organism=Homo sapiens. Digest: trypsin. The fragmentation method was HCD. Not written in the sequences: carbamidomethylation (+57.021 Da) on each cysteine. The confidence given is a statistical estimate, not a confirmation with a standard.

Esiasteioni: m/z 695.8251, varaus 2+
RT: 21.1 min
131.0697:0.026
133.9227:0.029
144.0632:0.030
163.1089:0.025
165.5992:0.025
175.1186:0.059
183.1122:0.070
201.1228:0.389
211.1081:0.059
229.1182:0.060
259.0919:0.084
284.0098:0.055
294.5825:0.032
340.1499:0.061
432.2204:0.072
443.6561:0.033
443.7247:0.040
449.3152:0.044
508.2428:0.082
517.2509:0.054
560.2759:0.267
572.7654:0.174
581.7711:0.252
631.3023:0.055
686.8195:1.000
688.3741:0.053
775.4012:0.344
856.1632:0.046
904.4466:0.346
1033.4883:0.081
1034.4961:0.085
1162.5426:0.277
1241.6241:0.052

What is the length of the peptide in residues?
Residues: 11.

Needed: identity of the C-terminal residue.
R, arginine.

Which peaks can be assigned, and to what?
175.1186 (y1); 432.2204 (y3); 560.2759 (y4); 688.3741 (y5); 775.4012 (y6); 904.4466 (y7); 1033.4883 (y8); 517.2509 (y8^2); 1162.5426 (y9); 581.7711 (y9^2); 631.3023 (y10^2); 229.1182 (b2); 443.7247 (y7-18^2); 508.2428 (y8-18^2); 572.7654 (y9-18^2); 211.1081 (b2-18); 340.1499 (b3-18); 201.1228 (a2); 686.8195 (prec-18^2); 259.0919 (int(EE)); 1034.4961 (y8 isotope)

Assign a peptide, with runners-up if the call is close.
EVEEESKQQER (confidence 99%)

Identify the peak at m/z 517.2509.
You are looking at y8^2 at m/z 517.2509, which corresponds to the last 8 residues (EESKQQER), charge 2+.

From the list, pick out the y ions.
y1, y3, y4, y5, y6, y7, y8, y9 and y10.

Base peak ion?
The ion at m/z 686.8195 is prec-18^2, corresponding to the whole peptide after loss of water.

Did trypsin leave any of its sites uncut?
Yes, 1: after K7.